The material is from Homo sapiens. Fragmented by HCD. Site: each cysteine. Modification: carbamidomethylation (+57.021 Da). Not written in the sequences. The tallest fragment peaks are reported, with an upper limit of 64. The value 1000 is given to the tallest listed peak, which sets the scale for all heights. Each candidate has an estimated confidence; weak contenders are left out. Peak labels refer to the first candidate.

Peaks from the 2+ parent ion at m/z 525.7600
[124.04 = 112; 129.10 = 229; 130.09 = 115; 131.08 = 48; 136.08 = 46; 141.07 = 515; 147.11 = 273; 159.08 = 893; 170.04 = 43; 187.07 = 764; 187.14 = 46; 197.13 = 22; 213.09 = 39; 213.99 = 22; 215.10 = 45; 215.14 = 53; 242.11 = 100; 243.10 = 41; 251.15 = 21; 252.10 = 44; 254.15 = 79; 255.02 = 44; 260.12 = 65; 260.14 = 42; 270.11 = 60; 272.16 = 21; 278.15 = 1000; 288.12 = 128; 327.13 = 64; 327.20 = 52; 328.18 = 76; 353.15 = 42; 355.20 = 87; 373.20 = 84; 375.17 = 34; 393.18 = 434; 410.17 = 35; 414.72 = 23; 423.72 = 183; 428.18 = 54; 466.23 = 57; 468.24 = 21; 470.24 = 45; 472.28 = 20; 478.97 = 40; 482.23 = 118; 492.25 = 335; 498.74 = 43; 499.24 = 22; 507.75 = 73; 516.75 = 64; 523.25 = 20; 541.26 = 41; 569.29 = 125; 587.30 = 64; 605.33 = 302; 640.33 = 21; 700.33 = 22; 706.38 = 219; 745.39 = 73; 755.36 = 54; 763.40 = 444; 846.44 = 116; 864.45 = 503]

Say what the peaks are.
129.10	y1-H2O
130.09	y1-NH3
147.11	y1
159.08	a2
187.07	b2
187.14	int(TL-CO)
197.13	int(TL-H2O)
215.10	int(VD)
215.14	int(TL)
254.15	int(GTL-H2O)
260.14	y2-H2O
270.11	b3-H2O
272.16	int(GTL)
278.15	y2
288.12	b3
327.13	b4-H2O
328.18	int(LVD)
375.17	y3-H2O
393.18	y3
423.72	y8-H2O++
428.18	b5-H2O
492.25	y4
516.75	precursor-H2O++
541.26	b6-H2O
605.33	y5
640.33	b7-H2O
706.38	y6
745.39	y7-H2O
755.36	b8-H2O
763.40	y7
846.44	y8-H2O
864.45	y8

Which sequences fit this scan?
1. GETGTLVDMK [99%]

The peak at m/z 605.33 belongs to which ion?
Identity of m/z 605.33: y5 - the last 5 residues (LVDMK), charge 1+.